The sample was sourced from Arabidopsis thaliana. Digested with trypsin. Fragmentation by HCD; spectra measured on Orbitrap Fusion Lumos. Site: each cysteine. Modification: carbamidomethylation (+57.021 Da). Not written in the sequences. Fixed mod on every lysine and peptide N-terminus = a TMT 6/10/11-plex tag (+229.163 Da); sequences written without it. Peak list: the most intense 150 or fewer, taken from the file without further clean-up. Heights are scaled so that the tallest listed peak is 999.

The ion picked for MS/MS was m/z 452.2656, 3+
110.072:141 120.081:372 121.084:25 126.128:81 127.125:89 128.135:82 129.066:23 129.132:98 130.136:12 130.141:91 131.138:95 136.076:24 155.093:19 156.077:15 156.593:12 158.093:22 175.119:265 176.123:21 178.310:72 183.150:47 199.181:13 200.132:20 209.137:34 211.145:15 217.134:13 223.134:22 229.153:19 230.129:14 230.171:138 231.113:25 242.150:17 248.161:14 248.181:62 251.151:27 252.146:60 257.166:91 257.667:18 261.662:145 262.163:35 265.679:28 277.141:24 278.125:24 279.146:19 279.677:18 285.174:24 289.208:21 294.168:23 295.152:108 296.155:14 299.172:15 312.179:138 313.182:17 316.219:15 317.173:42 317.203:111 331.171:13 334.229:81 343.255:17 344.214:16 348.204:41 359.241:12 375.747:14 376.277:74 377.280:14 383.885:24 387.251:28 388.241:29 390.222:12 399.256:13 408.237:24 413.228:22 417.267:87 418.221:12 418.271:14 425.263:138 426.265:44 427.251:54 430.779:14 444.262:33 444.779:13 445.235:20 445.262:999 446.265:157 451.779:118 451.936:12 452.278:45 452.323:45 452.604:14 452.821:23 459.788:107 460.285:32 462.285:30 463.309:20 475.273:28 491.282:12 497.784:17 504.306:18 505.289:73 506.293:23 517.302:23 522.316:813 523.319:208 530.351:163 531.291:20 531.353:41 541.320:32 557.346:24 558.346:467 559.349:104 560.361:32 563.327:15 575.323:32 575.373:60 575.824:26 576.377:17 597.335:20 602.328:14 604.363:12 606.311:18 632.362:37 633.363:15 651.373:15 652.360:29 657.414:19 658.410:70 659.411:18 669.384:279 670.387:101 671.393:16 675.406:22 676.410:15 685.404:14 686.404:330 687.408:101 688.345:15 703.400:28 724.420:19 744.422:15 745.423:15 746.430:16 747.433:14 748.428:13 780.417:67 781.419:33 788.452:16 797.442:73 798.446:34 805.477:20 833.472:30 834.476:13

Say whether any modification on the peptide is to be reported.
No, there is none to report.

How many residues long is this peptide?
Residue count: 9.

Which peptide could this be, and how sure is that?
SQIQFPIHR, probability 0.99

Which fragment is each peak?
445.262 is b2, 522.316 is y4, 558.346 is b3, 120.081 is imm. F, 686.404 is b4, 669.384 is y5, 175.119 is y1, 523.319 is y4 isotope, 530.351 is a3, 446.265 is b2 isotope, 261.662 is y4²⁺, 110.072 is imm. H, 425.263 is y3, 312.179 is y2, 230.171 is whole tag, 317.203 is b1, 295.152 is y2-NH3, 559.349 is b3 isotope, 670.387 is y5 isotope, 687.408 is b4 isotope, 129.132 is reporter ion, 131.138 is reporter ion, 130.141 is reporter ion, 127.125 is reporter ion, 417.267 is a2, 128.135 is reporter ion, 126.128 is reporter ion, 505.289 is y4-NH3, 797.442 is y6, 658.410 is a4, 780.417 is y6-NH3, 427.251 is b2-H2O, 183.150 is int(PI-CO), 426.265 is y3 isotope, 348.204 is int(PIH), 531.353 is a3 isotope, 262.163 is y4²⁺ isotope, 798.446 is y6 isotope, 781.419 is y6-NH3 isotope, 541.320 is b3-NH3, 833.472 is b5, 652.360 is y5-NH3, 251.151 is int(IH), 121.084 is imm. F isotope, 408.237 is y3-NH3, 294.168 is y2-H2O, 506.293 is y4-NH3 isotope, 158.093 is y1-NH3, 176.123 is y1 isotope, 289.208 is a1, 805.477 is a5, 659.411 is a4 isotope, 504.306 is y4-H2O, 313.182 is y2 isotope, 242.150 is int(QI), 671.393 is y5 2nd isotope, 211.145 is int(PI), 296.155 is y2-NH3 isotope, 418.271 is a2 isotope, 834.476 is b5 isotope, 156.593 is y2²⁺, 130.136 is reporter ion